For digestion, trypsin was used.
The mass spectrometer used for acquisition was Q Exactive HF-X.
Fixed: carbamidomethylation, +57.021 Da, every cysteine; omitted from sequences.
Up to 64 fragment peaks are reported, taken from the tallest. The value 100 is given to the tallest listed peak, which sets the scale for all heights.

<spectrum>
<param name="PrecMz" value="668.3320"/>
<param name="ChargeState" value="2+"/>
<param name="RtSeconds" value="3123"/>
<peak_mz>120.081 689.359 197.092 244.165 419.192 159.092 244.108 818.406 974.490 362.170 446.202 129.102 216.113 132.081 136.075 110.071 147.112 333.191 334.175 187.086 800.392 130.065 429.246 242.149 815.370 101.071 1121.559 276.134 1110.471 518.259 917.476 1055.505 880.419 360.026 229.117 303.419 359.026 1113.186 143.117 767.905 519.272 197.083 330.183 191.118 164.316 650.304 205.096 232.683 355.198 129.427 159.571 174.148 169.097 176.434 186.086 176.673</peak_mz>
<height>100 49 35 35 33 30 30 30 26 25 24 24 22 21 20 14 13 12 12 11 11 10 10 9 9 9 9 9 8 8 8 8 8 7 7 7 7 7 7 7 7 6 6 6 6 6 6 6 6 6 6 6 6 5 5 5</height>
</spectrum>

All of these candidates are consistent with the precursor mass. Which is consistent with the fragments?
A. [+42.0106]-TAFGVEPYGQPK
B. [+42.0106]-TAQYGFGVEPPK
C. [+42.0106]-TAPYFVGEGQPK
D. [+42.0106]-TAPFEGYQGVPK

Choice A ([+42.0106]-TAFGVEPYGQPK). Matched fragment ions of the b and y series: 11 for A, 3 for B, 4 for C and 3 for D.

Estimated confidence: high, 99%
Ion assignments:
mz,ion
101.071,immonium Q
120.081,immonium F
129.102,y1-H2O
136.075,immonium Y
147.112,y1
186.086,int GQ
197.092,b2-H2O
205.096,int FG
229.117,int VE
244.165,y2
276.134,int AFG
334.175,a3
355.198,y3-NH3
362.170,b3
419.192,b4
429.246,y4
446.202,int PYGQ
518.259,b5
689.359,y6
800.392,y7-H2O
818.406,y7
917.476,y8
974.490,y9
1121.559,y10